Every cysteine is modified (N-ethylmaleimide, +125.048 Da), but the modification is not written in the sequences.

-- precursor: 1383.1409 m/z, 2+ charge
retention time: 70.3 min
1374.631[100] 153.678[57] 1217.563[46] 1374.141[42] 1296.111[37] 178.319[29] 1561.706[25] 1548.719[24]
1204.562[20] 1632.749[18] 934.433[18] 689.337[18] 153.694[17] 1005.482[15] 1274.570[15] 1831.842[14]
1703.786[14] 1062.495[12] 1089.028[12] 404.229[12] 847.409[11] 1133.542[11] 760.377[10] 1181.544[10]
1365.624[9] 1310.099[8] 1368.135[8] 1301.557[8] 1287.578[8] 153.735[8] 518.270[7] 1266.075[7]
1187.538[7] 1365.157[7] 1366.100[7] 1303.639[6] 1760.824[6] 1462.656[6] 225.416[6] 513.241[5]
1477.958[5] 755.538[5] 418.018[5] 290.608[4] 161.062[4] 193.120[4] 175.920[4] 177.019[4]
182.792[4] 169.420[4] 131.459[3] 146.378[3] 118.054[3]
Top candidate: SSPMGELFRPDNMVAAQSSAGNNWAK
Probability: 99%
Precursor error: -0.9 ppm; Intensity explained: 70%; Backbone bonds with an ion: 16 of 25; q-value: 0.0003; Neutral mass: 2764.267 Da; Order not fixed by the main ion series: P3-E6, L7-R9, P10-D11, N12-M13, G21-N22
Peak labels:
404.23,y3
518.27,y4
689.34,y6
760.38,y7
847.41,y8
934.43,y9
1062.50,y10
1133.54,y11
1204.56,y12
1303.64,y13
1548.72,y15
1760.82,y17
1089.03,y20++
1296.11,y24++
1005.48,b9
1217.56,b11
1462.66,b13
1561.71,b14
1632.75,b15
1703.79,b16
1831.84,b17
1181.54,b23++
1274.57,b24++
1310.10,b25++
1187.54,y12-NH3
1374.14,parent-H2O++
1374.63,parent-NH3++

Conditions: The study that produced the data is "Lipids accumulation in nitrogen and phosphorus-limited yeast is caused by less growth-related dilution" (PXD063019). The study covers Yarrowia lipolytica and Rhodotorula toruloides. Sample details: strain: IFO0880; material: cells; method: label-free data-dependent acquisition, Orbitrap Fusion Lumos. Protease: trypsin. Fragmentation technique: HCD.